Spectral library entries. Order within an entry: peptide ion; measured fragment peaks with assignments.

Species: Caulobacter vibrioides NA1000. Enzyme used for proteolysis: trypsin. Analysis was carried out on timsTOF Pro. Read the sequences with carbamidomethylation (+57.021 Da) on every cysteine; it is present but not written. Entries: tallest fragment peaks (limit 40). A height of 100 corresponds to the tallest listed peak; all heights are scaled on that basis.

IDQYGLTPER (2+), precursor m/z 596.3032
```text
	1088.499/7
	1080.483/7
	1079.507/8
	1061.498/10
	978.494/95
	963.484/18 <y8>
	953.435/7
	947.476/14
	945.475/15 <y8-H2O>
	907.464/85
	835.427/99 <y7>
	820.431/37
	791.378/20
	776.376/16
	763.405/11
	709.355/10
	688.354/14
	672.363/100 <y6>
	636.354/11
	635.349/10
	628.344/9
	615.361/7
	615.343/17 <y5>
	520.248/12
	506.171/16
	502.261/56 <y4>
	477.228/13
	474.245/7
	472.289/31
	460.235/11
	412.218/7
	407.154/8 <internal-DQY>
	401.212/37 <y3>
	397.216/8
	384.184/10 <y3-NH3>
	357.178/30 <b3>
	339.161/7 <b3-H2O>
	302.114/12
	301.114/9
	246.092/7
```
ID confidence: 0.99

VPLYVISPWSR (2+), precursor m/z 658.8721
```text
	1316.729/36 <parent>
	1217.667/80 <y10>
	1130.595/4
	1129.619/6
	1121.638/5
	1120.608/17 <y9>
	1010.537/5
	1007.532/28 <y8>
	844.475/26
	844.465/27 <y7>
	844.439/4
	745.398/100 <y6>
	685.422/10 <b6>
	673.384/4
	671.983/4
	632.317/58 <y5>
	615.291/9 <y5-NH3>
	609.339/41 <y10 2+>
	601.341/4
	586.363/5 <internal-PLYVI>
	572.346/15 <b5>
	565.806/4
	545.341/7
	545.282/23 <y4>
	544.353/11 <a5>
	474.292/4
	473.275/53 <b4>
	445.279/26 <a4>
	428.253/4
	426.314/4
	415.182/4
	389.204/4
	376.221/4 <internal-LYV>
	374.208/29 <internal-PLY>
	346.214/3
	311.215/8
	310.206/13
	284.136/3
	258.385/4
	235.139/4
```
ID confidence: 0.99

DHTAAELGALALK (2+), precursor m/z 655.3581
```text
	1309.704/100 <parent>
	1292.703/27
	1239.667/18
	1057.622/17 <y11>
	1050.540/6 <b11>
	1032.512/8 <b11-H2O>
	979.488/3 <b10>
	956.577/18 <y10>
	900.482/4
	885.534/9 <y9>
	866.405/6 <b9>
	814.505/3 <y8>
	795.362/3 <b8>
	759.382/3
	739.342/4
	708.349/3
	686.456/4
	685.463/5 <y7>
	646.353/27 <parent-H2O 2+>
	637.348/9
	625.258/4 <b6>
	611.329/3
	607.242/4 <b6-H2O>
	603.350/11
	599.348/3
	597.840/7 <y12 2+>
	588.845/4 <y12-H2O 2+>
	572.376/8 <y6>
	541.283/7
	513.271/3
	433.702/4 <b9 2+>
	425.179/8 <b4>
	411.224/4
	407.167/6 <b4-H2O>
	354.145/5 <b3>
	336.130/3 <b3-H2O>
	331.234/3 <y3>
	331.226/3
	253.091/11 <b2>
	235.082/3 <b2-H2O>
```
ID confidence: 0.99